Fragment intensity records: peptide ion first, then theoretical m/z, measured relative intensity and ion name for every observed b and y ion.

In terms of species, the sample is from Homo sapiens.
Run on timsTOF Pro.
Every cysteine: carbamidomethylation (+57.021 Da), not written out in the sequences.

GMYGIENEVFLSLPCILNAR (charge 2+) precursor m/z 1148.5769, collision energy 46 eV
• 246.1561 → 31 y(2)
• 352.1326 → 47 b(3)
• 360.1990 → 70 y(3)
• 409.1540 → 27 b(4)
• 473.2831 → 64 y(4)
• 522.2381 → 51 b(5)
• 586.3671 → 42 y(5)
• 651.2807 → 34 b(6)
• 746.3978 → 47 y(6)
• 765.3236 → 18 b(7)
• 843.4506 → 100 y(7)
• 894.3662 → 33 b(8)
• 956.5346 → 15 y(8)
• 993.4346 → 17 b(9)
• 1043.5667 → 58 y(9)
• 1140.5031 → 31 b(10)
• 1156.6506 → 8 y(10)
• 1253.5870 → 38 b(11)
• 1303.7191 → 7 y(11)
• 1340.6191 → 40 b(12)
• 1453.7031 → 14 b(13)

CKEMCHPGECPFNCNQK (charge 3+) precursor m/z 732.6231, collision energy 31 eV
• 275.1714 → 29 y(2)
• 355.1270 → 36 b(5)^2+
• 418.1755 → 27 b(3)
• 423.6564 → 100 b(6)^2+
• 454.2082 → 36 y(7)^2+
• 472.1828 → 14 b(7)^2+
• 549.2159 → 23 b(4)
• 549.2449 → 18 y(4)
• 565.2148 → 42 b(9)^2+
• 645.2302 → 55 b(10)^2+
• 663.2879 → 13 y(5)
• 675.7819 → 29 y(11)^2+
• 693.7565 → 45 b(11)^2+
• 810.3563 → 12 y(6)
• 846.3055 → 48 b(6)
• 889.8469 → 17 y(14)^2+
• 907.4091 → 38 y(7)
• 954.3682 → 34 y(15)^2+
• 961.3490 → 26 b(15)^2+
• 1018.4157 → 36 y(16)^2+
• 1025.3783 → 28 b(16)^2+
• 1067.4397 → 13 y(8)
• 1350.5565 → 39 y(11)

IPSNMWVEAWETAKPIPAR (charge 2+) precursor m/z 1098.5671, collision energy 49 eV
• 343.2088 → 28 y(3)
• 412.2191 → 38 b(4)
• 543.2595 → 100 b(5)
• 553.3456 → 97 y(5)
• 681.4406 → 55 y(6)
• 729.3389 → 44 b(6)
• 752.4777 → 12 y(7)
• 828.4073 → 15 b(7)
• 853.5254 → 41 y(8)
• 957.4499 → 32 b(8)
• 982.5680 → 12 y(9)
• 1168.6473 → 79 y(10)
• 1239.6844 → 11 y(11)
• 1653.8748 → 64 y(14)

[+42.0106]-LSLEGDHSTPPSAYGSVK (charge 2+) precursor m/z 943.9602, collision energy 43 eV
• 243.1339 → 95 b(2)
• 246.1812 → 62 y(2)
• 333.2133 → 42 y(3)
• 390.2347 → 68 y(4)
• 485.2606 → 55 b(4)
• 553.2980 → 100 y(5)
• 624.3351 → 31 y(6)
• 657.3090 → 20 b(6)
• 711.3672 → 34 y(7)
• 794.3679 → 75 b(7)
• 808.4199 → 18 y(8)
• 881.4000 → 71 b(8)
• 905.4727 → 97 y(9)
• 982.4476 → 38 b(9)
• 1006.5204 → 38 y(10)
• 1093.5524 → 37 y(11)
• 1334.6223 → 69 b(13)
• 1402.6598 → 15 y(14)

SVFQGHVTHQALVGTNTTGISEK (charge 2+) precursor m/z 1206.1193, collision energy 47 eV
• 334.1761 → 27 b(3)
• 950.4789 → 55 y(9)
• 993.4901 → 100 b(9)
• 1007.5004 → 67 y(10)
• 1106.5688 → 88 y(11)
• 1121.5487 → 69 b(10)
• 1404.7383 → 75 b(13)

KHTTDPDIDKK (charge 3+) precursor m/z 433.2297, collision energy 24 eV
• 275.2078 → 26 y(2)
• 292.1454 → 50 b(5)^2+
• 358.2029 → 100 y(6)^2+
• 390.2347 → 17 y(3)
• 398.1852 → 26 b(7)^2+
• 468.2565 → 31 b(4)
• 503.3188 → 33 y(4)
• 512.2407 → 41 b(9)^2+
• 576.2882 → 33 b(10)^2+
• 583.2834 → 40 b(5)
• 585.2935 → 15 y(10)^2+
• 618.3457 → 10 y(5)
• 715.3985 → 43 y(6)
• 795.3632 → 28 b(7)
• 1023.4742 → 41 b(9)

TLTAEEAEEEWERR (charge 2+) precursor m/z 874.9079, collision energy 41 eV
• 316.1867 → 93 b(3)
• 331.2201 → 67 y(2)
• 387.2238 → 88 b(4)
• 460.2627 → 100 y(3)
• 516.2664 → 87 b(5)
• 645.3090 → 52 b(6)
• 646.3420 → 35 y(4)
• 775.3846 → 95 y(5)
• 845.3887 → 33 b(8)
• 904.4272 → 40 y(6)
• 974.4313 → 17 b(9)
• 1033.4697 → 17 y(7)
• 1103.4739 → 18 b(10)
• 1433.6292 → 42 y(11)

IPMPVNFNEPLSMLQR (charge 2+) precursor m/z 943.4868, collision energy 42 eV
• 211.1441 → 100 b(2)
• 303.1775 → 47 y(2)
• 342.1846 → 67 b(3)
• 416.2616 → 67 y(3)
• 439.2374 → 76 b(4)
• 538.3058 → 20 b(5)
• 634.3341 → 74 y(5)
• 652.3487 → 62 b(6)
• 747.4182 → 35 y(6)
• 799.4171 → 61 b(7)
• 844.4709 → 88 y(7)
• 913.4600 → 48 b(8)
• 973.5135 → 39 y(8)
• 1042.5027 → 48 b(9)
• 1087.5564 → 21 y(9)
• 1234.6249 → 17 y(10)
• 1348.6678 → 67 y(11)
• 1544.7889 → 71 y(13)